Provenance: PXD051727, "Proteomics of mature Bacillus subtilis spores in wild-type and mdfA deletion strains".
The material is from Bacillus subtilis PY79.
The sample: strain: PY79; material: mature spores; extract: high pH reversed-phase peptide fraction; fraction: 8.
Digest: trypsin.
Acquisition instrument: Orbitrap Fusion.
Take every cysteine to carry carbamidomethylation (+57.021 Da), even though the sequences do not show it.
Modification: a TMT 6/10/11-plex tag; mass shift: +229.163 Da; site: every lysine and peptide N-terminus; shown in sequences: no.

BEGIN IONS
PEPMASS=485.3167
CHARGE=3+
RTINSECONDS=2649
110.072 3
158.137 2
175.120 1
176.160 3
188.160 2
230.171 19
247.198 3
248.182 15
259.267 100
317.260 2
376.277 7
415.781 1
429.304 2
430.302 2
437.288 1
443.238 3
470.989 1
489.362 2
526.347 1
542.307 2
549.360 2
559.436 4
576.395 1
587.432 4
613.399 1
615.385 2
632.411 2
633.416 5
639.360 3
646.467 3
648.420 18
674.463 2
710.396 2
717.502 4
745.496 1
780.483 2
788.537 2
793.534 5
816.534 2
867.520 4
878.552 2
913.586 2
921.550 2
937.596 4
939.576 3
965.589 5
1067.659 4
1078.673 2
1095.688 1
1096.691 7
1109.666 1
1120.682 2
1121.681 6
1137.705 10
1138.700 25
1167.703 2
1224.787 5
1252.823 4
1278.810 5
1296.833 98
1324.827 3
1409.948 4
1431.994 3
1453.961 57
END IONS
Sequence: KSFGSLK - 90%
Chemical formula: C59[13C]12H119N12[15N]3O16; Calculated monoisotopic mass: 1452.9273 Da; Mass error: +0.7 ppm; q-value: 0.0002; Protein match: Cytochrome c biogenesis protein ResB (resB, P35161); Residues: 361-367; Residues whose order the peaks leave open: none
Identified fragments:
cleaved tag 230.17
y1 376.28
y2 489.36
a1 559.44
y3 576.40
b1 587.43
y4 633.42
a2 646.47
b2 674.46
y5 780.48
a3 793.53
y6 867.52
b4 878.55
a5 937.60
b5 965.59
b6 1078.67